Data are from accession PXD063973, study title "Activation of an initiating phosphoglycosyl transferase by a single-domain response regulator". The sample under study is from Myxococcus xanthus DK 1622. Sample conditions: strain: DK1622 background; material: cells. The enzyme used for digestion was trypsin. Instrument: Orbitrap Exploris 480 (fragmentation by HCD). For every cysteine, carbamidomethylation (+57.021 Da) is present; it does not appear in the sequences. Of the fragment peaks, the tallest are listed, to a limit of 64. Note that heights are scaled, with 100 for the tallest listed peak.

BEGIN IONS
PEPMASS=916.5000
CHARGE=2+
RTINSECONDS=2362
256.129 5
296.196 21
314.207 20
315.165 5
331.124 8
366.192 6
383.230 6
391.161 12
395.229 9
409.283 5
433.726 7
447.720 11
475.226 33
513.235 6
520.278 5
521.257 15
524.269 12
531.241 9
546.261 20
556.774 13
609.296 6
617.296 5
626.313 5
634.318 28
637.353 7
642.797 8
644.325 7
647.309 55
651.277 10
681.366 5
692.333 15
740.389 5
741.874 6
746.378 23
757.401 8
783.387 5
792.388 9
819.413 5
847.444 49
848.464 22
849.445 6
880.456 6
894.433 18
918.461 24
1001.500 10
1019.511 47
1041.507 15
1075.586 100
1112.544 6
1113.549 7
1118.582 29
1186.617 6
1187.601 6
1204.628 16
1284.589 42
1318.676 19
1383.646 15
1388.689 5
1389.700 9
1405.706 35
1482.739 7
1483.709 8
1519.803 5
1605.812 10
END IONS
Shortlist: {"LLSLSNEPMPLLETFK": "near certain, 99%"}
Molecular formula: C84H138N18O25S | Calculated mass: 1830.9801 Da | Intensity explained: 31% | Cleavages seen: 9 of 15 | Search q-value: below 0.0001 | From protein: Cell division protein FtsZ (ftsZ, Q1D0T7)
Annotated peaks: 296.20 b3-18, 314.21 b3, 315.17 internal LSN, 331.12 internal SNE, 395.23 y3, 409.28 b4-18, 524.27 y4, 637.35 y5, 681.37 internal PMPLLE, 740.39 b7-17, 757.40 b7, 1075.59 y9, 1186.62 y10-18, 1187.60 y10-17, 1204.63 y10, 1318.68 y11, 1388.69 y12-17, 1405.71 y12, 1605.81 y14